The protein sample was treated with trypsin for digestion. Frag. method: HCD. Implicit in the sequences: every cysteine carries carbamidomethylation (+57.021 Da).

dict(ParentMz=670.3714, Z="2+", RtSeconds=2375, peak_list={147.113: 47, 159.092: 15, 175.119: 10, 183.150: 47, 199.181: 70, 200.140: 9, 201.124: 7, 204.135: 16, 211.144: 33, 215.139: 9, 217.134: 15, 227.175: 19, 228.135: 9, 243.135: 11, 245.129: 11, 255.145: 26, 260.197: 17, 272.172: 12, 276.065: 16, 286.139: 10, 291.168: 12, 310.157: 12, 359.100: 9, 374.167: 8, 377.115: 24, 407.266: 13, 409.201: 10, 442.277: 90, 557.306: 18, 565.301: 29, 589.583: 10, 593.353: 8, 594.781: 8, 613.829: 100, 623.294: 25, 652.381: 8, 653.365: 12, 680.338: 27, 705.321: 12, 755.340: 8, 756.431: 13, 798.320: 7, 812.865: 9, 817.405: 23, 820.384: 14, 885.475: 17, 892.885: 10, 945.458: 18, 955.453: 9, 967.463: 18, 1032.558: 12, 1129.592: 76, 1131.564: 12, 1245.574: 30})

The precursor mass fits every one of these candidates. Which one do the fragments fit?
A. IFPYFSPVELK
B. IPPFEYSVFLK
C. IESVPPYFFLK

Candidate B: IPPFEYSVFLK. Match counts for b and y ions: 3 for A, 9 for B and 5 for C.

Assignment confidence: very strong
Peak annotations: 147.11 is y1, 183.15 is a2, 211.14 is b2, 260.20 is y2, 407.27 is y3, 565.30 is y9^2+, 613.83 is y10^2+, 756.43 is y6, 885.48 is y7, 1129.59 is y9
Likely also present: IICDTYGGWGAHGGGAFSGK (3+, m/z 670.98): 204.14 is y2, 227.18 is b2, 291.17 is y3, 680.34 is y8, 945.46 is y11, 1245.57 is y14